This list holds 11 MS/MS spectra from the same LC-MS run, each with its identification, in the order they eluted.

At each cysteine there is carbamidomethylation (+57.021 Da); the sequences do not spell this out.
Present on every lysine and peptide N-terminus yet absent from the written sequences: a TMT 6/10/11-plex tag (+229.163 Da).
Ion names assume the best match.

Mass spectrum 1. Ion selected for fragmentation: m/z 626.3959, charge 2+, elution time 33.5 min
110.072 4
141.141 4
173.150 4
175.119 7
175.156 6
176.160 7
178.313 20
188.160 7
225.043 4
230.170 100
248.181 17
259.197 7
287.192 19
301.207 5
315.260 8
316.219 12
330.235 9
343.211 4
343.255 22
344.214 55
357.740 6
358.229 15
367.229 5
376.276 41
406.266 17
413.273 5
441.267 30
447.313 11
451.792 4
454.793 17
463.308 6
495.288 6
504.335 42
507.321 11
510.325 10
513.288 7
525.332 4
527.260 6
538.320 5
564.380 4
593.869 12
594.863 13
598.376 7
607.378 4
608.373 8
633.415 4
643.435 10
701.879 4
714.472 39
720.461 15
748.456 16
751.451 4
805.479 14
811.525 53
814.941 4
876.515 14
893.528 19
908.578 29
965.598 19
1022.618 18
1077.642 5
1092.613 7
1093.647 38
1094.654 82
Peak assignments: y1 +K at 376.28, y2 +A at 447.31, y3 +G at 504.34, y5 +PI at 714.47, y5(2+) at 357.74, y6 +P at 811.53, y6(2+) at 406.27, y7 +P at 908.58, y7(2+) at 454.79, y8 +G at 965.60, b1 +G at 287.19, b2 +G at 344.21, b3 +P at 441.27, b4 +P at 538.32, b6 +PI at 748.46, b7 +G at 805.48, b8 +A at 876.52, a1 at 259.20, a2 at 316.22, a3 at 413.27, a4 at 510.33, a6 at 720.46, intact tag at 230.17
Top hit: GGPPPIGAK
Estimated probability: 0.99
Competing matches: none
Share of listed intensity explained: 57%; Cleavages seen: 7 of 8; Residues the ladder does not order: P5-I6

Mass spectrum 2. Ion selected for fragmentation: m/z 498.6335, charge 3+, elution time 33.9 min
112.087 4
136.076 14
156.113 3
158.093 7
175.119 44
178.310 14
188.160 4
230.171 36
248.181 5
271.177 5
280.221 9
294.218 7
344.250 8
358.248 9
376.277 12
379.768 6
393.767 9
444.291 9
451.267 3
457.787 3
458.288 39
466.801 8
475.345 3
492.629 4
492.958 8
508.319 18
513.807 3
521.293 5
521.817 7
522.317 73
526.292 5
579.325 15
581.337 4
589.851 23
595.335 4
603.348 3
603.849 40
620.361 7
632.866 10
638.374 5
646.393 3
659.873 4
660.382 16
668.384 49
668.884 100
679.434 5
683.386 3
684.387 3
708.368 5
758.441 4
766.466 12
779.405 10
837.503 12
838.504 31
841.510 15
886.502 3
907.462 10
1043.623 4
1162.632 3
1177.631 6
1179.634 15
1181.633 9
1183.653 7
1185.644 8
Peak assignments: y1 +R at 175.12, y3 +YL at 451.27, y4 +Q at 579.33, y5 +E at 708.37, y6 +A at 779.41, y7 +Q at 907.46, b1(2+) +K at 294.22, b2(2+) +Q at 358.25, b3(2+) +A at 393.77, b4(2+) +E at 458.29, b5 +Q at 1043.62, b5(2+) at 522.32, b6(2+) +Y at 603.85, y1-NH3 at 158.09, y2-NH3 at 271.18, b5-NH3(2+) at 513.81, b6-NH3(2+) at 595.34, p-H2O(3+) at 492.63, p-NH3(3+) at 492.96, imm(R-NH3) at 112.09, imm(Y) at 136.08, intact tag at 230.17
Top hit: KQAEQYLR
Estimated probability: 0.99
Competing matches: none
Share of listed intensity explained: 42%; Cleavages seen: 7 of 7; Residues the ladder does not order: none

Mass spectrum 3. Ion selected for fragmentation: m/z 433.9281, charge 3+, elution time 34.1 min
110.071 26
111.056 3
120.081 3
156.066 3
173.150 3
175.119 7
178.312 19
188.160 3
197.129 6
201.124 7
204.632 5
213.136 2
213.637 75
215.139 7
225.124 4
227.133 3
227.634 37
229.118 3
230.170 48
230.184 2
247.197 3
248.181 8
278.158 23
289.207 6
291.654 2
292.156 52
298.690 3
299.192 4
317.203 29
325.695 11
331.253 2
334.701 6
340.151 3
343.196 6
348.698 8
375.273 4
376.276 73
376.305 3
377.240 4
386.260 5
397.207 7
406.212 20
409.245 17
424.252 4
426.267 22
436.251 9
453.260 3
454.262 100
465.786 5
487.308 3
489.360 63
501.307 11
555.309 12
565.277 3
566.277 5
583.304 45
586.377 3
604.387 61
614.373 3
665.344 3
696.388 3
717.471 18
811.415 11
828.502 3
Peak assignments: y1 +K at 376.28, y2 +L at 489.36, y3 +D at 604.39, y4 +L at 717.47, b1 +S at 317.20, b2 +H at 454.26, b2(2+) at 227.63, b3 +E at 583.30, b3(2+) at 292.16, b4 +L at 696.39, b4(2+) at 348.70, b5 +D at 811.42, b5(2+) at 406.21, y3-H2O at 586.38, y5-H2O at 828.50, b2-H2O at 436.25, b5-H2O(2+) at 397.21, a1 at 289.21, a2 at 426.27, a3 at 555.31, internal LD-CO at 201.12, internal LD at 229.12, imm(H) at 110.07, intact tag at 230.17
Top hit: SHELDLK
Estimated probability: 0.99
Competing matches: none
Share of listed intensity explained: 70%; Cleavages seen: 6 of 6; Residues the ladder does not order: none

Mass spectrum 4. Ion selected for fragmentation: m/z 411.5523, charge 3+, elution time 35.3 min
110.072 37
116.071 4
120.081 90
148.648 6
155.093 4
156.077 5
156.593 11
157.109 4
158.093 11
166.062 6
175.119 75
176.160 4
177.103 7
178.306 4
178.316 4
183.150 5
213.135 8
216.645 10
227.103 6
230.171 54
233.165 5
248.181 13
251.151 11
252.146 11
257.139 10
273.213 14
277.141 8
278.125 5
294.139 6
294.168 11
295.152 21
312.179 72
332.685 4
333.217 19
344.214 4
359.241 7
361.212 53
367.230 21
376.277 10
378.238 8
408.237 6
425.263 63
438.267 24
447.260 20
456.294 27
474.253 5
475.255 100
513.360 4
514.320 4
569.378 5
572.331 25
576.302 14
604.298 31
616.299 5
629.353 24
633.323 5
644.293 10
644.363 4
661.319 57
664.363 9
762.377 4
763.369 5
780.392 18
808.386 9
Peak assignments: y1 +R at 175.12, y2 +H at 312.18, y2(2+) at 156.59, y3 +I at 425.26, y3(2+) at 213.14, y4 +F at 572.33, y5 +G at 629.35, b1 +M at 361.21, b2 +N at 475.26, b3 +E at 604.30, b4 +G at 661.32, b5 +F at 808.39, y1-H2O at 157.11, y1-NH3 at 158.09, y2-H2O at 294.17, y2-NH3 at 295.15, y3-NH3 at 408.24, b4-NH3 at 644.29, a1 at 333.22, a2 at 447.26, a3 at 576.30, a4 at 633.32, a5 at 780.39, internal IH at 251.15, imm(H) at 110.07, imm(F) at 120.08, intact tag at 230.17
Top hit: MNEGFIHR
Estimated probability: 0.99
Competing matches: none
Share of listed intensity explained: 75%; Cleavages seen: 7 of 7; Residues the ladder does not order: none

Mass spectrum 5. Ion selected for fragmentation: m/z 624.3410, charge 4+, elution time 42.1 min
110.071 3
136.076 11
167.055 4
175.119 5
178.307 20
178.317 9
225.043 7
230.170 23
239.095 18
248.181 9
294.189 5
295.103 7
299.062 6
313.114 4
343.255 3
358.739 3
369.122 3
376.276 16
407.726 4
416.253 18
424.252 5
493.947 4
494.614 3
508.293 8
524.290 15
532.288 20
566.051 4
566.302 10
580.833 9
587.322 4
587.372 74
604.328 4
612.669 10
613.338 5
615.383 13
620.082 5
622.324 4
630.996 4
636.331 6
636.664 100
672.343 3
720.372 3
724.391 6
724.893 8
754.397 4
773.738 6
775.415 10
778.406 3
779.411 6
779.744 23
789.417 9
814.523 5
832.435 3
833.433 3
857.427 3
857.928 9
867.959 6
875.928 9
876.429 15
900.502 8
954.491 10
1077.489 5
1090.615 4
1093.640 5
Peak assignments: y1 +K at 376.28, y3 +PN at 587.37, y3(2+) at 294.19, y6 +PTD at 900.50, y10(2+) at 724.39, y12(2+) +TD at 832.44, b2(2+) +KE at 358.74, b3(2+) +D at 416.25, b5(2+) +TD at 524.29, b6(2+) +I at 580.83, b8(3+) +YR at 493.95, b9(3+) +D at 532.29, b12(2+) +PTD at 954.49, b12(3+) at 636.66, b9-NH3(2+) at 789.42, p-NH3(4+) at 620.08, imm(Y) at 136.08, intact tag at 230.17, y10(2+) M+1 at 724.89
Top hit: KEDTDIYRDPTDPNK
Estimated probability: 0.99
Competing matches: none
Share of listed intensity explained: 53%; Cleavages seen: 8 of 14; Residues the ladder does not order: K1-E2, T4-D5, Y7-R8, P10-D12, P13-N14

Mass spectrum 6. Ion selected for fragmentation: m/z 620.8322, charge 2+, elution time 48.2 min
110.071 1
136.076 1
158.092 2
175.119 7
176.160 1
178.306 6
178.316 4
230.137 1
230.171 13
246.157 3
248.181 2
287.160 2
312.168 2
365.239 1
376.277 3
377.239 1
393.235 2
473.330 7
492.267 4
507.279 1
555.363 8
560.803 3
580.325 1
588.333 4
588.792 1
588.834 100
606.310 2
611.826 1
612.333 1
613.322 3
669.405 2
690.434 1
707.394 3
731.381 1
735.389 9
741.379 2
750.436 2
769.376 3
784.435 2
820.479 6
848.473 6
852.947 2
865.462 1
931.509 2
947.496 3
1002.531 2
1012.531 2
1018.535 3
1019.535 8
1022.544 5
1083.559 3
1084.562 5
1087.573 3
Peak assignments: y1 +R at 175.12, y2 +A at 246.16, b1 +Y at 393.24, b2 +N at 507.28, b4 +DI at 735.39, b5 +I at 848.47, y1-NH3 at 158.09, y5-CH4SO at 555.36, y7-CH4SO at 784.44, b6-CH4SO at 931.51, a1 at 365.24, a4 at 707.39, a5 at 820.48, p-CH4SO(2+) at 588.83, p-H2O(2+) at 611.83, imm(Y) at 136.08, intact tag at 230.17, p-H2O(2+) M+1 at 612.33
Top hit: YNDIIM[Oxidation]AR
Estimated probability: 0.90
Competing matches: none
Share of listed intensity explained: 63%; Cleavages seen: 6 of 7; Residues the ladder does not order: D3-I4

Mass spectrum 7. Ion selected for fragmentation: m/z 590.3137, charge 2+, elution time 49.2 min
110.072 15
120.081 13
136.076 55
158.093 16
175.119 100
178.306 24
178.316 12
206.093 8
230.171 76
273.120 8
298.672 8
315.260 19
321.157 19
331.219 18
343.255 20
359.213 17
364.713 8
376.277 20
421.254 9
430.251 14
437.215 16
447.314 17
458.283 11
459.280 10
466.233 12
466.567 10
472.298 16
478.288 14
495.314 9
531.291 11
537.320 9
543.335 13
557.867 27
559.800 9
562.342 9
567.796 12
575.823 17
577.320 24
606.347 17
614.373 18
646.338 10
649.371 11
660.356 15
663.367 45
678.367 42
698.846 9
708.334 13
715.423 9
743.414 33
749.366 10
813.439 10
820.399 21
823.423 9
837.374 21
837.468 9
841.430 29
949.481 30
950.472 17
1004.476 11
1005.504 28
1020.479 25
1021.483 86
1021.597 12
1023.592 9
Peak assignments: y1 +R at 175.12, y3 +FD at 437.22, y6 +AAE at 708.33, y7 +E at 837.37, b1 +I at 343.26, b2 +E at 472.30, b3 +A at 543.34, b4 +A at 614.37, b5 +E at 743.41, b7 +FD at 1005.50, y1-NH3 at 158.09, y2-NH3 at 273.12, a1 at 315.26, a5 at 715.42, imm(F) at 120.08, intact tag at 230.17
Top hit: IEAAEFDR
Estimated probability: 0.99
Competing matches: none
Share of listed intensity explained: 33%; Cleavages seen: 6 of 7; Residues the ladder does not order: F6-D7

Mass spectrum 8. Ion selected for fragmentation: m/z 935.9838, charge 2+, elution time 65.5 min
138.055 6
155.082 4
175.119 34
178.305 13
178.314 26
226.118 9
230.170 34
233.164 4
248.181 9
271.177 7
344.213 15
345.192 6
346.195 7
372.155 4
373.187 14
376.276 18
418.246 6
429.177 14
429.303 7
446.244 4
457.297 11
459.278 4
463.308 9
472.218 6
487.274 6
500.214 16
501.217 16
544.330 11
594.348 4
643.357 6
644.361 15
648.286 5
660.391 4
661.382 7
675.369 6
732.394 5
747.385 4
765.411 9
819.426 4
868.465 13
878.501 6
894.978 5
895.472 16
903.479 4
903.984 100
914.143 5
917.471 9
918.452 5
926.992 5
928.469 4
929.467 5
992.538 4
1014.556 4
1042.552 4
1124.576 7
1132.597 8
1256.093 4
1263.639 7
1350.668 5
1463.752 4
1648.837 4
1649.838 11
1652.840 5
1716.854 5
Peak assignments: y1 +K at 376.28, y2 +S at 463.31, y3 +M at 594.35, y5 +GN at 765.41, y6 +L at 878.50, y7 +N at 992.54, b1 +N at 344.21, b2 +L at 457.30, b3 +S at 544.33, b4 +M at 675.37, b5 +G at 732.39, y9-CH4SO at 1132.60, y10-CH4SO at 1263.64, y11-CH4SO at 1350.67, y12-CH4SO at 1463.75, b7-CH4SO at 929.47, b8-CH4SO at 1042.55, a2 at 429.30, p-CH4SO(2+) at 903.98, intact tag at 230.17
Top hit: NLSMGM[Oxidation]NLGNMSK
Estimated probability: 0.99
Competing matches: none
Share of listed intensity explained: 43%; Cleavages seen: 11 of 12; Residues the ladder does not order: G9-N10

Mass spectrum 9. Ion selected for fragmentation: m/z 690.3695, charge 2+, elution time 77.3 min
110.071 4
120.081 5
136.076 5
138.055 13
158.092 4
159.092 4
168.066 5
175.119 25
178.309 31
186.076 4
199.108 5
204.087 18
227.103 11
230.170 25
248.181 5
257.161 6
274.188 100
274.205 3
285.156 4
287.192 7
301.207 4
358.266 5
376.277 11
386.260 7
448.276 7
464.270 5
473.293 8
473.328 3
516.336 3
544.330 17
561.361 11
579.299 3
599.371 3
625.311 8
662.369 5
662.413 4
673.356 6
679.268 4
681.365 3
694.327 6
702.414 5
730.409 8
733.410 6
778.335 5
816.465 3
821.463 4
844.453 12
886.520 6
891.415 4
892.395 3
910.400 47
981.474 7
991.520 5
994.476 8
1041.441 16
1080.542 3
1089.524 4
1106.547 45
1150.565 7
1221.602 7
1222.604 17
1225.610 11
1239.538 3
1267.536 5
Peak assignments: y1 +R at 175.12, y2 +V at 274.19, y8 at 994.48, b1 +G at 287.19, b2 +V at 386.26, b3 +S at 473.29, b4 +A at 544.33, b5 +W at 730.41, b6 +N at 844.45, b7 +F at 991.52, b8 +D at 1106.55, y1-NH3 at 158.09, y2-NH3 at 257.16, b8-NH3 at 1089.52, a2 at 358.27, a4 at 516.34, a5 at 702.41, p-H2O(2+) at 681.37, imm(F) at 120.08, imm(W) at 159.09, intact tag at 230.17
Top hit: GVSAWNFDVR
Estimated probability: 0.99
Competing matches: none
Share of listed intensity explained: 48%; Cleavages seen: 9 of 9; Residues the ladder does not order: none

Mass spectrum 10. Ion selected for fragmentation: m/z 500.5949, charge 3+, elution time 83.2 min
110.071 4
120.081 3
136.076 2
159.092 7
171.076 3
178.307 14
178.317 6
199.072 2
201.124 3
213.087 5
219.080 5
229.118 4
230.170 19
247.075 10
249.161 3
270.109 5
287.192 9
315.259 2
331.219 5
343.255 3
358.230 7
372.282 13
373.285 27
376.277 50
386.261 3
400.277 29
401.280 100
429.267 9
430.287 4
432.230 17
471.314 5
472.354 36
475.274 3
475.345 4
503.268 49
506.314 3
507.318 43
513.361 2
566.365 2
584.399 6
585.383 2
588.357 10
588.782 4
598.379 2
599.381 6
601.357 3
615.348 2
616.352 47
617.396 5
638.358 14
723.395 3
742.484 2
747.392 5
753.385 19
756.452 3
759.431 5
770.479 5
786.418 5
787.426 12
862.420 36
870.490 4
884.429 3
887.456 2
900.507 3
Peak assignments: y1 +K at 376.28, y2 +M at 507.32, y3 +M at 638.36, y4 +D at 753.39, y5 +M at 884.43, b2 +SD at 432.23, b3 +A at 503.27, b4 +I at 616.35, b5 +M at 747.39, b6 +D at 862.42, a3 at 475.27, a4 at 588.36, intact tag at 230.17
Top hit: SDAIMDMMK
Estimated probability: 0.99
Competing matches: none
Share of listed intensity explained: 43%; Cleavages seen: 7 of 8; Residues the ladder does not order: S1-D2

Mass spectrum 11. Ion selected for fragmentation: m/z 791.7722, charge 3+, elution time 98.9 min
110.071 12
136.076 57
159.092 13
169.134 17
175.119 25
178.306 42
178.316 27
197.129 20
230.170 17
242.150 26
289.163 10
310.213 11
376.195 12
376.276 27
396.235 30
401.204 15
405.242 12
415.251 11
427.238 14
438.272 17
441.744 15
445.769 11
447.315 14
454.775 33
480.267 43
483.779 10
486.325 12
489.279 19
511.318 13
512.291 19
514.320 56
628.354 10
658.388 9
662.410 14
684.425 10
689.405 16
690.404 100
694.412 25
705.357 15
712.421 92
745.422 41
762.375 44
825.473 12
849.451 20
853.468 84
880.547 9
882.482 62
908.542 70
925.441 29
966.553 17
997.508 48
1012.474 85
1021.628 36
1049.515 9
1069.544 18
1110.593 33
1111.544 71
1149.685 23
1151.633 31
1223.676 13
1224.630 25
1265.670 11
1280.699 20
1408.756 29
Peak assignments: y1 +R at 175.12, y2 +N at 289.16, y3 +S at 376.20, y4 +I at 489.28, y6 +SE at 705.36, y7 +G at 762.38, y8 +Y at 925.44, y9 +S at 1012.47, y10 +V at 1111.54, y11 +I at 1224.63, b2 +GQ at 415.25, b3 +V at 514.32, b5 +PT at 712.42, b7 +PV at 908.54, b8 +L at 1021.63, b9 +Q at 1149.69, b5-H2O at 694.41, a3 at 486.33, a5 at 684.43, a7 at 880.55, internal PVL at 310.21, internal PVLQ at 438.27, imm(Y) at 136.08, intact tag at 230.17
Top hit: GQVPTPVLQIVSYGSEISNR
Estimated probability: 0.99
Competing matches: none
Share of listed intensity explained: 44%; Cleavages seen: 15 of 19; Residues the ladder does not order: G1-Q2, P4-T5, P6-V7, S15-E16
Likely also present: SYPIYIGAGLLDHSELLQR, charge 3, m/z 792.11; its peaks: b2 at 480.27, y5 at 658.39, b4 at 690.40, y6 at 745.42, b5 at 853.47, y7 at 882.48, b6 at 966.55, y8 at 997.51, y9 at 1110.59, b9 at 1151.63, y10 at 1223.68, y11 at 1280.70, y13 at 1408.76

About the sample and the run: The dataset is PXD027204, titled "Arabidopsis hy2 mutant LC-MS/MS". The material is from Arabidopsis thaliana. Digested with trypsin. Mass spectrometer Orbitrap Fusion Lumos, fragmentation HCD.